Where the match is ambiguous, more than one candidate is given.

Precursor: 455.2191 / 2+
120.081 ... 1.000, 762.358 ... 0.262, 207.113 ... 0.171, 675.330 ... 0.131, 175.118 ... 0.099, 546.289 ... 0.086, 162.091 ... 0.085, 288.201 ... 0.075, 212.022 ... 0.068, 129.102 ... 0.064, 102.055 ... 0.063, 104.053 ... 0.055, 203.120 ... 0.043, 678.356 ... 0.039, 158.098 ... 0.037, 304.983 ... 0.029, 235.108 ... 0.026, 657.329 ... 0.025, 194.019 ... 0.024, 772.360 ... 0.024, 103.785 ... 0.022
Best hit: FSEEEIR (moderate) or FSEEELR (very weak)
Precursor neutral mass: 908.424 Da
Annotation (best match):
mz,ion
175.12,y1
288.20,y2
546.29,y4
675.33,y5
762.36,y6
235.11,b2
657.33,y5-18
207.11,a2
102.06,imm(E)
120.08,imm(F)

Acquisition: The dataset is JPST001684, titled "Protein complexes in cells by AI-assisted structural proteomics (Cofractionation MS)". The sample material stems from Bacillus subtilis subsp. subtilis str. 168. The study maps protein–protein interactions in Bacillus subtilis by combining in-cell crosslinking MS, co-fractionation MS and AlphaFold-Multimer structure prediction. In this co-fractionation dataset, lysates of cells crosslinked in vivo with DSSO and of untreated cells (three replicates each) were separated by size exclusion chromatography and fractions analysed by label-free LC-MS/MS to compare co-elution profiles. Conditions of this sample: strain: 168. Proteolytic enzyme: trypsin. Recorded on Q Exactive.